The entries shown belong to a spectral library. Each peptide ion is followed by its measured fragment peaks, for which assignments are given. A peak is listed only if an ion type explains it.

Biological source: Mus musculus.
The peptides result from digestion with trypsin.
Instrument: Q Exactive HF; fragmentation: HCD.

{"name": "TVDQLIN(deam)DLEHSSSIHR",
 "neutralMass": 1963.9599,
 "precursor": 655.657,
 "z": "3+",
 "peaks": {"173.128": [100, "a2"], "175.118": [27, "y1"], "201.123": [34, "b2"], "357.175": [14, "int(DQL)"], "599.319": [5, "y5"], "686.357": [17, "y6"], "704.837": [9, "y12++"], "761.382": [6, "y13++"], "823.408": [20, "y7"], "952.459": [7, "y8"], "1295.599": [13, "y11"]}}
Estimated probability: 0.95